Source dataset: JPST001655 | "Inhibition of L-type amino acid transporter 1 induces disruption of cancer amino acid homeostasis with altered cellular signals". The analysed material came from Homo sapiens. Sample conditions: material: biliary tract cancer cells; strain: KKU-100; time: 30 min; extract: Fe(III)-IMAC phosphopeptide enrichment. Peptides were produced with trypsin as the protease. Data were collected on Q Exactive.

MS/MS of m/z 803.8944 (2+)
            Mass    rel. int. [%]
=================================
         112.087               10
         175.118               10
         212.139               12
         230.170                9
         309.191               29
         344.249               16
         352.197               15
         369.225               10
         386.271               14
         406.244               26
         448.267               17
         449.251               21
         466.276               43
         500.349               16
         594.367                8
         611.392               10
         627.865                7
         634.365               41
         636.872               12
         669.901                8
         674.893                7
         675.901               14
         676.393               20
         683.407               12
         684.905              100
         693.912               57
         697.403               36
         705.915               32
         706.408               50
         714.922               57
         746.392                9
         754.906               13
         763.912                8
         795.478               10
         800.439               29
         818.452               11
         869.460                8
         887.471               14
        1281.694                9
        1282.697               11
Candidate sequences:
  [TMT6plex]-RRS[Phospho]PS[Phospho]PAPPPR	high, 99%
Modified residues: a TMT 6/10/11-plex tag on the N-terminus, phosphorylation on S3 and phosphorylation on S5 | Calculated mass: 1605.7745 Da | Mass error: -0.1 ppm | Intensity explained: 29% | Backbone bonds with an ion: 5 of 10 | Species: Homo sapiens | Observed mass: 1605.774 Da | Residues whose order the peaks leave open: R2-S5, P6-A7
What each peak is:
- 466.276: y4
- 634.365: y6
- 800.439: y8-H3PO4
- 449.251: y4-NH3
- 448.267: y4-H2O
- 352.197: y3-NH3
- 386.271: b1
- 754.906: parent-H3PO4^2+
- 611.392: b3-H3PO4
- 112.087: imm R-NH3
- 175.118: y1
- 369.225: y3
- 230.170: intact tag